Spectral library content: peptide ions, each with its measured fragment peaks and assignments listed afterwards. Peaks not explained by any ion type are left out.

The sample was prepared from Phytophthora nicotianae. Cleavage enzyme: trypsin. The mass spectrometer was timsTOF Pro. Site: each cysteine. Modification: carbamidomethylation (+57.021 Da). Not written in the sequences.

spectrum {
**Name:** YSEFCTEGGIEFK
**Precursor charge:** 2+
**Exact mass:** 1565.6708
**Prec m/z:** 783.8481
233.094 (1%) (b2-H2O)
362.137 (8%) (b3-H2O)
364.153 (2%) (SEF internal)
380.148 (6%) (b3)
405.216 (2%) (y3-H2O)
423.226 (6%) (y3)
437.152 (1%) (EFC internal)
499.224 (3%) (a4)
524.187 (2%) (SEFC internal)
527.216 (6%) (b4)
593.334 (2%) (y5)
650.355 (15%) (y6)
658.798 (3%) (y11(2+))
669.242 (2%) (b5-H2O)
687.245 (4%) (b5)
779.395 (13%) (y7)
788.297 (2%) (b6)
880.445 (29%) (y8)
917.336 (2%) (b7)
974.361 (1%) (b8)
1022.465 (2%) (y9-H2O)
1031.371 (2%) (b9)
1040.476 (37%) (y9)
1126.456 (1%) (b10-H2O)
1144.465 (3%) (b10)
1187.545 (28%) (y10)
1273.505 (2%) (b11)
1316.596 (7%) (y11)
1403.626 (15%) (y12)
1566.680 (100%) (p)
}
P(correct): 0.99

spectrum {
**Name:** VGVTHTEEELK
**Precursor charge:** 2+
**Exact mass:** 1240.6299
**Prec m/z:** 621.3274
357.219 (1%) (b4)
518.280 (1%) (y4)
595.317 (2%) (b6)
647.329 (2%) (y5)
748.377 (6%) (y6)
853.413 (2%) (b8)
867.437 (2%) (y7-H2O)
885.431 (10%) (y7)
968.484 (1%) (y8-H2O)
982.451 (7%) (b9)
986.489 (15%) (y8)
1085.552 (4%) (y9)
1095.526 (2%) (b10)
1142.591 (13%) (y10)
1241.642 (100%) (p)
}
P(correct): 0.99

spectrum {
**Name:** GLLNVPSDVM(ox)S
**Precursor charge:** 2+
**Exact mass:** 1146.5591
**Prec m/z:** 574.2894
253.088 (3%) (y2)
284.196 (1%) (b3)
300.119 (2%) (PSD internal)
352.159 (4%) (y3)
370.246 (2%) (a4)
398.243 (7%) (b4)
399.192 (9%) (VPSD internal)
449.181 (2%) (y4-H2O)
469.317 (5%) (a5)
480.282 (13%) (b5-NH3)
497.311 (17%) (b5)
546.223 (16%) (PSDVM(ox) internal)
554.214 (2%) (y5)
587.271 (15%) (y6-CH4SO)
633.260 (10%) (y6-H2O)
651.268 (100%) (y6)
686.344 (3%) (y7-CH4SO)
750.336 (8%) (y7)
796.425 (10%) (b8)
800.381 (4%) (y8-CH4SO)
864.385 (4%) (y8)
878.463 (4%) (b9-NH3)
895.495 (8%) (b9)
977.460 (2%) (y9)
}
P(correct): 0.99